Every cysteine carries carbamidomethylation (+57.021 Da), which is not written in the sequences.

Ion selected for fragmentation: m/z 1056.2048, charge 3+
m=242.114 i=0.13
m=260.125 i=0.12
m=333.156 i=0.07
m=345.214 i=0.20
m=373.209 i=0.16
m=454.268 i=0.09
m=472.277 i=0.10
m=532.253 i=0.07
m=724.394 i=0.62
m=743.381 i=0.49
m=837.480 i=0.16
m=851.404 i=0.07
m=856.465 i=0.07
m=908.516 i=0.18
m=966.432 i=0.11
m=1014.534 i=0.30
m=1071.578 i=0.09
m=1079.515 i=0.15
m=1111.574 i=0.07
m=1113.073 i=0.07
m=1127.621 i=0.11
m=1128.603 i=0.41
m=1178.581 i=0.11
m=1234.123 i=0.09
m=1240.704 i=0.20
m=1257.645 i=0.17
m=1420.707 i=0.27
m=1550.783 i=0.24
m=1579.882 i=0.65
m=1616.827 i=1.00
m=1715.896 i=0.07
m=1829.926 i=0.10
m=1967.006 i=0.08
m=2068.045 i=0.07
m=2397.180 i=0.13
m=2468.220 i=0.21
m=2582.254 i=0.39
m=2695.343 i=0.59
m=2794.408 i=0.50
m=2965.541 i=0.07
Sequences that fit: {"TTGIVLDAGDGVTHNVPVYEGYALPHAIMR": "99%"}
Elemental formula: C141H220N38O43S | Calculated mass: 3165.5917 Da | Mass error: +0.3 ppm | Matched intensity: 67% | Bonds covered: 17 of 29 | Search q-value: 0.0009 | Observed mass: 3165.593 Da | Order not fixed by the main ion series: T1-G3, A8-V12, P17-V18, P25-R30
Explained peaks:
m=242.114 i=0.13 <b3-H2O>
m=260.125 i=0.12 <b3>
m=333.156 i=0.07 <n/a>
m=345.214 i=0.20 <a4>
m=373.209 i=0.16 <b4>
m=454.268 i=0.09 <b5-H2O>
m=472.277 i=0.10 <b5>
m=532.253 i=0.07 <n/a>
m=724.394 i=0.62 <y6>
m=743.381 i=0.49 <n/a>
m=837.480 i=0.16 <y7>
m=851.404 i=0.07 <n/a>
m=856.465 i=0.07 <n/a>
m=908.516 i=0.18 <y8>
m=966.432 i=0.11 <n/a>
m=1014.534 i=0.30 <n/a>
m=1071.578 i=0.09 <y9>
m=1079.515 i=0.15 <n/a>
m=1111.574 i=0.07 <y10-NH3>
m=1113.073 i=0.07 <n/a>
m=1127.621 i=0.11 <n/a>
m=1128.603 i=0.41 <y10>
m=1178.581 i=0.11 <n/a>
m=1234.123 i=0.09 <y23++>
m=1240.704 i=0.20 <n/a>
m=1257.645 i=0.17 <y11>
m=1420.707 i=0.27 <y12>
m=1550.783 i=0.24 <b16>
m=1579.882 i=0.65 <n/a>
m=1616.827 i=1.00 <y14>
m=1715.896 i=0.07 <y15>
m=1829.926 i=0.10 <y16>
m=1967.006 i=0.08 <y17>
m=2068.045 i=0.07 <y18>
m=2397.180 i=0.13 <n/a>
m=2468.220 i=0.21 <n/a>
m=2582.254 i=0.39 <y24>
m=2695.343 i=0.59 <y25>
m=2794.408 i=0.50 <y26>
m=2965.541 i=0.07 <n/a>

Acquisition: Organism(s): Danio rerio. Experimental condition: material: regenerating mandible tissue. The digestion used trypsin. Which instrument? Q Exactive HF. Multiply charged fragments may be listed at their singly charged m/z, since the data were charge-deconvoluted.